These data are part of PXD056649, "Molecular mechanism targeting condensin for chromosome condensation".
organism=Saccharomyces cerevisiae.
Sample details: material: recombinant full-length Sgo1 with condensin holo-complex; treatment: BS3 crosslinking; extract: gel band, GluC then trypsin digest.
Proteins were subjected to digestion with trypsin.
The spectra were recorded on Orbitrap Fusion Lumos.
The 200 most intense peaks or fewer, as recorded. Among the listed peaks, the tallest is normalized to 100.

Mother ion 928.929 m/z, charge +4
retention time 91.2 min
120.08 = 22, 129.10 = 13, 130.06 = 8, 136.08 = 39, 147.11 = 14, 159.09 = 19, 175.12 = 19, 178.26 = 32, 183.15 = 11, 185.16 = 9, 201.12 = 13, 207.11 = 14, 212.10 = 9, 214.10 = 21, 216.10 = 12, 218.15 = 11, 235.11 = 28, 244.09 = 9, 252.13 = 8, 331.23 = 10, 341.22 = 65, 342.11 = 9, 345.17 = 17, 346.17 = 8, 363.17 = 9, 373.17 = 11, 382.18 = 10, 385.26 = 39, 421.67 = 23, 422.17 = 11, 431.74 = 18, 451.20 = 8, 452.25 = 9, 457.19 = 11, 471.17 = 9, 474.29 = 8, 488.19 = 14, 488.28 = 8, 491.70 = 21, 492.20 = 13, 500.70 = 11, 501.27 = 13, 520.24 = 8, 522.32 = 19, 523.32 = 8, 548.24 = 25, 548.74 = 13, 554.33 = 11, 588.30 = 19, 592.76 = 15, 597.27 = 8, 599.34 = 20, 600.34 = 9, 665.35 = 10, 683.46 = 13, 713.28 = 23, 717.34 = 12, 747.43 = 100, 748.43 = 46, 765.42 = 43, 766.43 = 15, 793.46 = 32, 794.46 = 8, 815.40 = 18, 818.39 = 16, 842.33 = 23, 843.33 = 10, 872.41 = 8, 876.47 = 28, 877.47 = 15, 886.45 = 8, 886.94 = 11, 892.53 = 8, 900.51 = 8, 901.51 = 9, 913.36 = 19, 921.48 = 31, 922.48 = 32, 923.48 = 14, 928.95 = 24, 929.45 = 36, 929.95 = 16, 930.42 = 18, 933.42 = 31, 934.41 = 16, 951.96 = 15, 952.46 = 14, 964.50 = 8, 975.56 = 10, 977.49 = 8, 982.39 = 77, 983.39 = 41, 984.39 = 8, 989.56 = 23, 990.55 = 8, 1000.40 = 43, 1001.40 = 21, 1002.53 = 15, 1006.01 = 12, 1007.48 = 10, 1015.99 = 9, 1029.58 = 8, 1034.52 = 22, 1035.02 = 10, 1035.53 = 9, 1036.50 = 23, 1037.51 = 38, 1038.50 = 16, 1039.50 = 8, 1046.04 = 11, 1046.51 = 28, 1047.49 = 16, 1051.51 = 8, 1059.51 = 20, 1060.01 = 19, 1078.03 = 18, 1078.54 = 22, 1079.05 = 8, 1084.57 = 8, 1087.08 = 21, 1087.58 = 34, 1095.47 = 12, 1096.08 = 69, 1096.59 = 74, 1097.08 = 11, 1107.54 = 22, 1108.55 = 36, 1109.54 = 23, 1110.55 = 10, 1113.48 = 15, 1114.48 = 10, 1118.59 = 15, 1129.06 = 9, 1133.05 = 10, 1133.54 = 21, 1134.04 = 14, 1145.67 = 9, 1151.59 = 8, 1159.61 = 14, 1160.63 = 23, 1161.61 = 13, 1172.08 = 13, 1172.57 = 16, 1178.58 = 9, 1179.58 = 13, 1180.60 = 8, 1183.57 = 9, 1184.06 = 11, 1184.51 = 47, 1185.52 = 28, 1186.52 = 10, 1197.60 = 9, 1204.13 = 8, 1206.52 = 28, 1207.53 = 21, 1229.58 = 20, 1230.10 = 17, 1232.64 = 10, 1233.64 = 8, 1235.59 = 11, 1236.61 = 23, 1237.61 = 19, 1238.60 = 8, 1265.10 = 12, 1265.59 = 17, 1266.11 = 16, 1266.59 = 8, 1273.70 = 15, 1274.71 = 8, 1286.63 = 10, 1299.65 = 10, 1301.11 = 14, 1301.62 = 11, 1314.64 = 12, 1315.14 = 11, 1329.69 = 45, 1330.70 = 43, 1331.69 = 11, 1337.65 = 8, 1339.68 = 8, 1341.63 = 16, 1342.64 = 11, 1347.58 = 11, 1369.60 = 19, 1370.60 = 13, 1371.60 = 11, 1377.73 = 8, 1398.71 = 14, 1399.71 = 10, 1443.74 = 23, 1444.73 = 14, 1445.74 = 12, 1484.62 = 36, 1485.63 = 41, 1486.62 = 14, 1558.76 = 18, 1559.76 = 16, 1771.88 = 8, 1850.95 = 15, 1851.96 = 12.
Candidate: HSADSTNEASLAYTFSQMNVDNPNELEPQHPLR
Chance of being right: 0.99
Other possibilities: none
Formula: C157H238N46O57S | Monoisotopic mass: 3711.6860 Da | Intensity explained: 38% | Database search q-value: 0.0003 | From protein: SNF1 protein kinase subunit beta-3 (GAL83, Q04739) | Position in protein: 29-61 | Taxon: Saccharomyces cerevisiae | Neutral mass: 3711.687 Da
Fragment annotation:
120.08  Imm-F
136.08  Imm-Y
175.12  y1+
363.17  FSQ internal
385.26  y3+
421.67  b8++
422.17  b8++ iso1
457.19  b9++
491.70  b10-H2O++
492.20  b10-H2O++ iso1
500.70  b10++
522.32  y4+
523.32  y4+ iso1
548.24  b11-H2O++
548.74  b11-H2O++ iso1
592.76  b12++
665.35  y11++
713.28  b7+
747.43  y6+
748.43  y6+ iso1
842.33  b8+
843.33  b8+ iso1
876.47  y7+
877.47  y7+ iso1
913.36  b9+
951.96  y16++
952.46  y16++ iso1
982.39  b10-H2O+
983.39  b10-H2O+ iso1
984.39  b10-H2O+ iso2
989.56  y8+
990.55  y8+ iso1
1000.40  b10+
1001.40  b10+ iso1
1007.48  y17-NH3++
1015.99  y17++
1059.51  y18++
1060.01  y18++ iso1
1095.47  b11-H2O+
1113.48  b11+
1114.48  b11+ iso1
1118.59  y9+
1133.05  y19++
1133.54  y19++ iso1
1134.04  y19++ iso2
1183.57  y20++
1184.51  b12+
1185.52  b12+ iso1
1186.52  b12+ iso2
1232.64  y10+
1233.64  y10+ iso1
1265.10  y21++
1265.59  y21++ iso1
1266.11  y21++ iso2
1329.69  y11+
1330.70  y11+ iso1
1331.69  y11+ iso2
1347.58  b13+
1443.74  y12+
1444.73  y12+ iso1
1445.74  y12+ iso2
1558.76  y13+
1559.76  y13+ iso1
1771.88  y15+
Likely co-fragmented peptide: KEELVSTLTTGISSTGAADGGYNAQLAK [z=3] - y1+ 147.11, y2+ 218.15, y3+ 331.23, b5+ 599.34, b8+ 900.51, y9+ 921.48, y10+ 1036.50, y11+ 1107.54, b11+ 1159.61, y12+ 1178.58